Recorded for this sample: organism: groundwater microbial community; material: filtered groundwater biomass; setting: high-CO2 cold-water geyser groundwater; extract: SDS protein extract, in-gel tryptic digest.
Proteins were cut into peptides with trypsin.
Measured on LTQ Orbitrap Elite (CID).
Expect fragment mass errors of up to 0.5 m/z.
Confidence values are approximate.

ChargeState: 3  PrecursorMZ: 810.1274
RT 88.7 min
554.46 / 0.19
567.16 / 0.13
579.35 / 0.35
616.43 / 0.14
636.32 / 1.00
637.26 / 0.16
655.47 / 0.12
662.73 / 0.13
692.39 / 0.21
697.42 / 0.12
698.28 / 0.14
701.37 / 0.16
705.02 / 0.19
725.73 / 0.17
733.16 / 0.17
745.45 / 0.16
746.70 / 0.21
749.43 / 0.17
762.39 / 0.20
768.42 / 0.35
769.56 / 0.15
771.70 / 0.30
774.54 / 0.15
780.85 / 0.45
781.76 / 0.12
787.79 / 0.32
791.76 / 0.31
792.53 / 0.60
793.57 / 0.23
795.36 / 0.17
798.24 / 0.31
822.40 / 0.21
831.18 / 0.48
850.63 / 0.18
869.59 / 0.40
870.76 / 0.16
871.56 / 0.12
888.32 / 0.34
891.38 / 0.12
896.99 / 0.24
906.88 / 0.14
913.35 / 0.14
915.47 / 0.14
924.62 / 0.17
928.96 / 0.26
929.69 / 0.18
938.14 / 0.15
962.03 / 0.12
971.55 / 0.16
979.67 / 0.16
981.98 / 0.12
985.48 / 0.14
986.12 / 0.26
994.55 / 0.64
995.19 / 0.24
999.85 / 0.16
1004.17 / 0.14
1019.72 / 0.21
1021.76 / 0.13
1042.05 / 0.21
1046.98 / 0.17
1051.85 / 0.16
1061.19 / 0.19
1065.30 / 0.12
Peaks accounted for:
554.46 b(5)
579.35 y(5)
636.32 y(6)
637.26 y(6) M+1
749.43 y(7)
768.42 b(7)
769.56 b(7) M+1
780.85 y(15)++ or b(15)-H2O++
831.18 y(16)++
869.59 b(8)
870.76 b(8) M+1
938.14 y(18)++
994.55 y(19)++
Assignment: DVLLLDVTPLSLGIETLGGVFTR [90%]
Modifications: none
Monoisotopic mass: 2427.3625 Da
Precursor mass error: -0.9 ppm
Cleavages seen: 7 of 22
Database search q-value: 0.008
Observed mass: 2427.360 Da
Order not fixed by the main ion series: D1-L4, D6-V7, P9-T16, G19-R23